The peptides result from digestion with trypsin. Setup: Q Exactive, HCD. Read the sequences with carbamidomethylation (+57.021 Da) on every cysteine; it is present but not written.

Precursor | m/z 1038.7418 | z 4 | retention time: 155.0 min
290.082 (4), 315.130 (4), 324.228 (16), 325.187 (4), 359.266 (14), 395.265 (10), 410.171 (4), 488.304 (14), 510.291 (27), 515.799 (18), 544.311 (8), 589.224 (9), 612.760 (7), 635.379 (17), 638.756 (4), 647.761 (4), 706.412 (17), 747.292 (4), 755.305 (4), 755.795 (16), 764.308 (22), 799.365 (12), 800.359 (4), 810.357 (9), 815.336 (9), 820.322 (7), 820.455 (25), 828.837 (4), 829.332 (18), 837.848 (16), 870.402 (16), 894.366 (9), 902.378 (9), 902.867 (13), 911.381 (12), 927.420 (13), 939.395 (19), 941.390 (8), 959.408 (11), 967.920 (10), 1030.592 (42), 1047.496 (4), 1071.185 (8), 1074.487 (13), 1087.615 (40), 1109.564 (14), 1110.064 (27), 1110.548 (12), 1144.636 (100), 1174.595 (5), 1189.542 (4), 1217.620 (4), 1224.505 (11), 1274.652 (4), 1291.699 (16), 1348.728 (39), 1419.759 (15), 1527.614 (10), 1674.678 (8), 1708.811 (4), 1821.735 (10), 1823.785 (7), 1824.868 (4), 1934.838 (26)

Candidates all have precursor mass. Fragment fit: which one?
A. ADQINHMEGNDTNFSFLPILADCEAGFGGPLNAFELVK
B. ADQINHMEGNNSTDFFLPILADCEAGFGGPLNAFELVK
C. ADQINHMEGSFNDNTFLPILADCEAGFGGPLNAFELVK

Option: B; peptide: ADQINHMEGNNSTDFFLPILADCEAGFGGPLNAFELVK. How many b and y ions does each candidate match? 24 for A, 27 for B and 24 for C.

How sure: 0.99
Peaks accounted for: 290.082 (internal CE) | 315.130 (b3) | 324.228 (internal LPI) | 325.187 (internal PLN) | 359.266 (y3) | 395.265 (internal PILA) | 410.171 (internal DFF) | 488.304 (y4) | 510.291 (internal PILAD) | 515.799 (y9²⁺) | 544.311 (y10²⁺) | 612.760 (b11²⁺) | 635.379 (y5) | 647.761 (b12-NH3²⁺) | 706.412 (y6) | 755.305 (b14-H2O²⁺) | 755.795 (b14-NH3²⁺) | 764.308 (b14²⁺) | 810.357 (b7) | 820.455 (y7) | 828.837 (b15-H2O²⁺) | 829.332 (b15-NH3²⁺) | 837.848 (b15²⁺) | 902.378 (b16-H2O²⁺) | 902.867 (b16-NH3²⁺) | 911.381 (b16²⁺) | 939.395 (b8) | 959.408 (b17-NH3²⁺) | 967.920 (b17²⁺) | 1030.592 (y9) | 1087.615 (y10) | 1109.564 (y21²⁺) | 1110.064 (y21²⁺ 13C) | 1144.636 (y11) | 1224.505 (b11) | 1291.699 (y12) | 1348.728 (y13) | 1419.759 (y14) | 1527.614 (b14) | 1674.678 (b15) | 1821.735 (b16) | 1934.838 (b17)